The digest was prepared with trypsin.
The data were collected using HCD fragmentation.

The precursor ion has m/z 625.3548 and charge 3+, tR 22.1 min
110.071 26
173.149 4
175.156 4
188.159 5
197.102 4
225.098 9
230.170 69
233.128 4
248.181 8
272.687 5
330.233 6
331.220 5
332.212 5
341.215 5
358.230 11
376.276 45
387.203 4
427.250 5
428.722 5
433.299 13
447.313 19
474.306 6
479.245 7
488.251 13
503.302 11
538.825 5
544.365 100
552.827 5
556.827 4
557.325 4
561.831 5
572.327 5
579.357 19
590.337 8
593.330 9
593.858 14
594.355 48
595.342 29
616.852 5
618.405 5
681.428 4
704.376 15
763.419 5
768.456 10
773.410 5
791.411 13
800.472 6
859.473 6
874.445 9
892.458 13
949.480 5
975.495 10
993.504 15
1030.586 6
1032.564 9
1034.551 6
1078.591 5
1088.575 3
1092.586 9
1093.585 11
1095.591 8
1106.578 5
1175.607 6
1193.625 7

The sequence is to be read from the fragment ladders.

Precursor (3+) at m/z 625.3548: neutral mass 1873.043 Da.

y ions read from the C-terminal end; the starting point is water plus a proton (19.018):
y1 376.276: +357.258 = K(+229.16)
y2 447.313: +71.037 = A
y3 544.365: +97.052 = P
y4 681.428: +137.063 = H
y5 768.456: +87.028 = S
Delta (MH+ - last y): 1105.59 = an unassigned stretch

b series, read from the N-terminus, beginning at a proton (1.007):
b1 331.220: +330.213 = T with the terminal +229.16
b3 503.302: +172.082 = tentatively A + T, order unknown
b4 590.337: +87.035 = S
b5 704.376: +114.039 = N
b6 791.411: +87.035 = S
b7 892.458: +101.047 = T
b8 993.504: +101.046 = T
b9 1106.578: +113.074 = L/I
b10 1193.625: +87.047 = S

From these steps alone: (tmt)-T(172.082 Da)SNSTTLSHPAK(tmt). Any L could be I.

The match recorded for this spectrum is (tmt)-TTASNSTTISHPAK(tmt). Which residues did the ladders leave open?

172.082 = TA (calculated 172.085)
Total: 1873.031 Da calculated, 1873.043 Da from the precursor.

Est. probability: 90%
Fragment annotation:
- y3, 544.365
- whole tag, 230.170
- y1, 376.276
- imm(H), 110.071
- y2, 447.313
- b8, 993.504
- b5, 704.376
- b7, 892.458
- b6, 791.411
- b3, 503.302
- y5, 768.456
- b8-H2O, 975.495
- internal SH, 225.098
- b7-H2O, 874.445
- b4, 590.337
- b10, 1193.625
- b10-H2O, 1175.607
- b1, 331.220
- b4-H2O, 572.327
- b9, 1106.578
- y4^2, 341.215
- y3^2, 272.687
- y13-H2O^2, 763.419
- b6-H2O, 773.410
- a9, 1078.591
- internal SH-CO, 197.102
- y4, 681.428
- b9-H2O, 1088.575